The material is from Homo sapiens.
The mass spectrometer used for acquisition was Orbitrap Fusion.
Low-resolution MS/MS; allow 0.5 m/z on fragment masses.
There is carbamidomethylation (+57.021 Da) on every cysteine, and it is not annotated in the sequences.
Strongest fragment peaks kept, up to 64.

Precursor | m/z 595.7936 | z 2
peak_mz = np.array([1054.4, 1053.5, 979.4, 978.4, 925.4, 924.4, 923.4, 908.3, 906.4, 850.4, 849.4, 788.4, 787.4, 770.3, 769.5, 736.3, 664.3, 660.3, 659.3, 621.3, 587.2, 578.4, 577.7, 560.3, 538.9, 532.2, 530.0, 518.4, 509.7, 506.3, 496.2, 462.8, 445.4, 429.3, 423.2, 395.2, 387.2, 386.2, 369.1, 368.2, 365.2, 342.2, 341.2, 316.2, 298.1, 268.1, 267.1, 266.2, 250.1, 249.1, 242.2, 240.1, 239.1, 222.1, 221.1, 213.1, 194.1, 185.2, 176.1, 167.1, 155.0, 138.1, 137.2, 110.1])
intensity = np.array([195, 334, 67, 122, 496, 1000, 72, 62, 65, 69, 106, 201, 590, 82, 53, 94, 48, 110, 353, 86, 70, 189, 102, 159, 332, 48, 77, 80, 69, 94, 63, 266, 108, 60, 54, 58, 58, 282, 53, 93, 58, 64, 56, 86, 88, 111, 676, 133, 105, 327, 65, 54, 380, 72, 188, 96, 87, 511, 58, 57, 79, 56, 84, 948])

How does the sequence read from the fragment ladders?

A precursor at m/z 595.7936 with charge 2+ means a neutral mass of 1189.573 Da.

y series, read from the C-terminus, beginning at water plus a proton (19.018):
y 185.2: +166.2 = a stretch that the mass alone does not identify
y 316.2: +131.0 = M
y 429.3: +113.1 = L/I
y 560.3: +131.0 = M
y 659.3: +99.0 = V
y 787.4: +128.1 = K/Q
y 924.4: +137.0 = H
y 1053.5: +129.1 = E
Whole peptide (MH+) minus the last y ion: 137.1 = H

b ladder from the N-terminus, baseline proton = 1.007:
b2 267.1: +266.1 = possibly E + H
b4 532.2: +265.1 = possibly H + K/Q

Together the steps give HEH(K/Q)VMLM[166.2 Da], with each open stretch written as its mass. I and L are not distinguished.

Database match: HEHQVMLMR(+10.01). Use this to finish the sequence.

166.2 Da is R(+10.01), whose residues add up to 166.109.
The peptide's calculated mass is 1189.572 Da.

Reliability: firm, 99%
Annotated peaks:
- 167.1: y1-H2O
- 185.2: y1
- 239.1: a2
- 249.1: b2-H2O
- 267.1: b2
- 298.1: y2-H2O
- 316.2: y2
- 386.2: b3-H2O
- 429.3: y3
- 462.8: y7(2+)
- 532.2: b4
- 560.3: y4
- 659.3: y5
- 660.3: y5 isotope
- 769.5: y6-H2O
- 770.3: y6-NH3
- 787.4: y6
- 788.4: y6 isotope
- 906.4: y7-H2O
- 924.4: y7
- 925.4: y7 isotope
- 978.4: a8
- 1053.5: y8
- 1054.4: y8 isotope